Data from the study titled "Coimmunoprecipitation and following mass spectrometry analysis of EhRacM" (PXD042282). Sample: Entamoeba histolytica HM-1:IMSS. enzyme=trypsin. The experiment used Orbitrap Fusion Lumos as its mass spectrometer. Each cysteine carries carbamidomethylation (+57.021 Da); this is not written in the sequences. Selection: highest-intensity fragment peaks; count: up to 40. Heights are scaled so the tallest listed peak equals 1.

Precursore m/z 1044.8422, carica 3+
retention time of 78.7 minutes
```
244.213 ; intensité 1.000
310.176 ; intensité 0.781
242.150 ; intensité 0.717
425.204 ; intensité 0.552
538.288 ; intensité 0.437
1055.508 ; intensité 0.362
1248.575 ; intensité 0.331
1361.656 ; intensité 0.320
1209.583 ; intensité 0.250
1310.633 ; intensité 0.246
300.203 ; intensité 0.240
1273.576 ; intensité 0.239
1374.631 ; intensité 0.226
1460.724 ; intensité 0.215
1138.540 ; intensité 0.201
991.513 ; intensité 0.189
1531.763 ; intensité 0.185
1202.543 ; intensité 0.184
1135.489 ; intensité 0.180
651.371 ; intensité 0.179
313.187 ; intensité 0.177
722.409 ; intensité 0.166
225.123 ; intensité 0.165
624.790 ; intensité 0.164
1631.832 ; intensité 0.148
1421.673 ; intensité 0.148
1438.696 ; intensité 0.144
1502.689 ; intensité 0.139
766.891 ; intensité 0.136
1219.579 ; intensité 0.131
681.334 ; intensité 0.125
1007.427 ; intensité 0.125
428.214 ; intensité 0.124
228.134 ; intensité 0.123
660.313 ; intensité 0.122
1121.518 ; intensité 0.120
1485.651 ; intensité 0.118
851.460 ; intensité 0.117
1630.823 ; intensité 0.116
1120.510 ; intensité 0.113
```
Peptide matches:
#1 IQADYDDGKELIVAVQTAM(ox)GM(ox)EAIIDYK, 99%
Modified residues: oxidation on M19 and oxidation on M21; Bond coverage: 18 of 27; Protein match: Eukaryotic translation initiation factor 5A (EHI_186480, C4LVN8); Protein's organism: Entamoeba histolytica; Observed mass: 3131.505 Da; Order not fixed by the main ion series: I1-Q2, Y5-E10, G20-E22, Y27-K28
Fragment ions:
```
244.213 ; intensité 1.000 ?
310.176 ; intensité 0.781 y2
242.150 ; intensité 0.717 b2
425.204 ; intensité 0.552 y3
538.288 ; intensité 0.437 y4
1055.508 ; intensité 0.362 y9
1248.575 ; intensité 0.331 b11
1361.656 ; intensité 0.320 b12
1209.583 ; intensité 0.250 y11-CH4SO
1310.633 ; intensité 0.246 y12-CH4SO
300.203 ; intensité 0.240 ?
1273.576 ; intensité 0.239 y11
1374.631 ; intensité 0.226 y12
1460.724 ; intensité 0.215 b13
1138.540 ; intensité 0.201 y10-CH4SO
991.513 ; intensité 0.189 y9-CH4SO
1531.763 ; intensité 0.185 b14
1202.543 ; intensité 0.184 y10
1135.489 ; intensité 0.180 b10
651.371 ; intensité 0.179 y5
313.187 ; intensité 0.177 b3
722.409 ; intensité 0.166 y6
225.123 ; intensité 0.165 b2-NH3
624.790 ; intensité 0.164 b11++
1631.832 ; intensité 0.148 b15 isotope
1421.673 ; intensité 0.148 ?
1438.696 ; intensité 0.144 y13-CH4SO
1502.689 ; intensité 0.139 y13
766.891 ; intensité 0.136 ?
1219.579 ; intensité 0.131 ?
681.334 ; intensité 0.125 b12++
1007.427 ; intensité 0.125 ?
428.214 ; intensité 0.124 b4
228.134 ; intensité 0.123 VQ internal
660.313 ; intensité 0.122 ?
1121.518 ; intensité 0.120 ?
1485.651 ; intensité 0.118 y13-NH3
851.460 ; intensité 0.117 ?
1630.823 ; intensité 0.116 b15
1120.510 ; intensité 0.113 ?
```